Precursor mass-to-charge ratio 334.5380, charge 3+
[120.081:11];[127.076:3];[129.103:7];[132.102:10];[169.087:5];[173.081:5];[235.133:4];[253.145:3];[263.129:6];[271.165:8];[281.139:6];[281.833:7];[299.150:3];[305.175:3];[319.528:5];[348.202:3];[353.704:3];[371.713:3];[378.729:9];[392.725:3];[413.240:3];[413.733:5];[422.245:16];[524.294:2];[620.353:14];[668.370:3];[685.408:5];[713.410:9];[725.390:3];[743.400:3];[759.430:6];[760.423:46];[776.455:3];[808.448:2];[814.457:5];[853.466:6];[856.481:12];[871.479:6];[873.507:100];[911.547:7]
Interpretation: KPRGFARGL
Confidence: 99%
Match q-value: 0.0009
Precursor neutral mass: 1000.592 Da
Ion assignments: 120.081 is F immonium, 132.102 is y1, 422.245 is b4-NH3, 620.353 is y6, 759.430 is y7-NH3, 776.455 is y7, 853.466 is b8-NH3, 856.481 is y8-NH3, 873.507 is y8

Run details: The sample originates from Homo sapiens. The peptides went into the measurement without being digested by a protease. Instrument = orbitrap.